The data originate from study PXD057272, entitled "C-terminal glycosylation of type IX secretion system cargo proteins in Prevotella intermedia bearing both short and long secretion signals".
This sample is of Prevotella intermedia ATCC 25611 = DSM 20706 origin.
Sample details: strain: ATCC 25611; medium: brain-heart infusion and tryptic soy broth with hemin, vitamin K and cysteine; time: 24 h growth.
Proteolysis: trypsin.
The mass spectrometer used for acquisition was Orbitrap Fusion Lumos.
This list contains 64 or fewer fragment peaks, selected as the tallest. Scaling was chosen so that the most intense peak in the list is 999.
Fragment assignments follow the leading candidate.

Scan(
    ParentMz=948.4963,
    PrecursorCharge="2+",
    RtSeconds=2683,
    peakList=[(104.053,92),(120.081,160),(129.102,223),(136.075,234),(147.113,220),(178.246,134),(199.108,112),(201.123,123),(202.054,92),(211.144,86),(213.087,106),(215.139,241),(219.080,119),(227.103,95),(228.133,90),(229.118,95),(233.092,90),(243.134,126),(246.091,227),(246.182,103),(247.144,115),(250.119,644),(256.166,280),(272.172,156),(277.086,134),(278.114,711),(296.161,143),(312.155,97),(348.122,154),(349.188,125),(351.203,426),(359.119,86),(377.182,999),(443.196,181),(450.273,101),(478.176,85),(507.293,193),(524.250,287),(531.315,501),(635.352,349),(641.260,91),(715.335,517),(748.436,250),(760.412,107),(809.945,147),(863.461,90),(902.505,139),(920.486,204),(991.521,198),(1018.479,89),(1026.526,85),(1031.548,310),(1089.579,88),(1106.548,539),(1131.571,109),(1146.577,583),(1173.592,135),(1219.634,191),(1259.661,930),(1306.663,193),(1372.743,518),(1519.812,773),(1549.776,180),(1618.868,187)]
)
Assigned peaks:
377.182,b3
1259.661,y11
1519.812,y13
278.114,b2
250.119,a2
1146.577,y10
1372.743,y12
1031.548,y9
524.250,b4
136.075,Imm-Y
129.102,y1-H2O
147.113,y1
1618.868,y14
1549.776,b13
120.081,Imm-F
809.945,y14++
902.505,y8
349.188,a3
201.123,int. IS
247.144,int. VF
760.412,y13++
229.118,int. ID
228.133,int. IN
Proposed sequence: NYVFIIDEINRGDISK
Certainty: 99%
Modified residues: none; Formula: C85H134N22O27; Monoisotopic mass: 1894.9789 Da; Error: -0.4 ppm; Cleavages seen: 9 of 15; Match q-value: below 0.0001; Precursor neutral mass: 1894.978 Da; Order taken from the database: N1-Y2, I9-D13, I14-S15
Probably co-isolated: EIAM[Oxidation]ESIDAGDIGAGVGFK [z=2] - b2 243.134, y3 351.203, y4 450.273, y5 507.293, y7 635.352, y8 748.436, y9 863.461, y10 920.486, y11 991.521, y12 1106.548, y13 1219.634, y14 1306.663